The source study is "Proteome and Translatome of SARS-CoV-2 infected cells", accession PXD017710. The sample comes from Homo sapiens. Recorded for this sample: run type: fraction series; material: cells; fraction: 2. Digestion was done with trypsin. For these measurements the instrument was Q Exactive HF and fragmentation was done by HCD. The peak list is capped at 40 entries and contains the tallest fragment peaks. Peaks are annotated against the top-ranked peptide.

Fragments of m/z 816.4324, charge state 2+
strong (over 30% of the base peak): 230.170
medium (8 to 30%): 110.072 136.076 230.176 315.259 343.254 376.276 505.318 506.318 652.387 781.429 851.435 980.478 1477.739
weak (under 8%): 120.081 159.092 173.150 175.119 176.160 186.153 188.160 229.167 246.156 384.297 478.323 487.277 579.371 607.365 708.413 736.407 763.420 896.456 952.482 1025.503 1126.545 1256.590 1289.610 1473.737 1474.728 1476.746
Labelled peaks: 376.276 (y1 +K[+229.1629]), 505.318 (y2 +E), 652.387 (y3 +F), 781.429 (y4 +E), 896.456 (y5 +D), 1025.503 (y6 +E), 1126.545 (y7 +T), 1289.610 (y8 +Y), 343.254 (b1 +[+229.1629]-L), 506.318 (b2 +Y), 607.365 (b3 +T), 736.407 (b4 +E), 851.435 (b5 +D), 980.478 (b6 +E), 1256.590 (b8 +FE), 763.420 (y4-18), 315.259 (a1), 478.323 (a2), 579.371 (a3), 708.413 (a4), 952.482 (a6), 120.081 (immonium F), 136.076 (immonium Y), 230.170 (cleaved tag)
Matches:
  [+229.1629]-LYTEDEFEK[+229.1629] (0.99)
Mods: a TMT 6/10/11-plex tag on the N-terminus and a TMT 6/10/11-plex tag on K9; Mass error: +0.4 ppm; Explained intensity: 79%; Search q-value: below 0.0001; Source protein: ATP-dependent RNA helicase DHX33 (DHX33, Q9H6R0); Protein positions: 417-425